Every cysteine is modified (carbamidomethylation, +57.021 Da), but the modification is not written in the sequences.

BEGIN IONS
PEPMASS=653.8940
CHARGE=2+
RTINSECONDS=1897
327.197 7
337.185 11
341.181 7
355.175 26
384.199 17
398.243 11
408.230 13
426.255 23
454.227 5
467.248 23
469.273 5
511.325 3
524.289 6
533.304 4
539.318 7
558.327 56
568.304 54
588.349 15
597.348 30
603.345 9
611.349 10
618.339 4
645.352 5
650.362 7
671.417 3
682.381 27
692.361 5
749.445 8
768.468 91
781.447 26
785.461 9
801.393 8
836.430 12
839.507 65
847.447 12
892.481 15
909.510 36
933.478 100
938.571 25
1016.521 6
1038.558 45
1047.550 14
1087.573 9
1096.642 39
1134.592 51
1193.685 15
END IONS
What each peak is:
y8: 768.468
y9: 839.507
y6: 558.327
y12: 1096.642
y13++: 597.348
y10: 938.571
y13-H2O++: 588.349
y13: 1193.685
b8: 749.445
y7-H2O++: 327.197
int PGSV: 341.181
b6: 539.318
y7: 671.417
a6: 511.325
Peptide matches:
1. IPGTVAPLPGSVAK (prob. 0.99)
Molecular formula: C60H103N15O17 | Precursor error: +6.0 ppm | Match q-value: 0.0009

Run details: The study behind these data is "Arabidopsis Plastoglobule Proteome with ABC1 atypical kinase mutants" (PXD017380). The sample under study is from Arabidopsis thaliana. Sample conditions: strain: Col-0; time: 2.5 weeks growth; medium: soil, 16 hour photoperiod. The protein sample was treated with trypsin for digestion. MS/MS acquired on Q Exactive.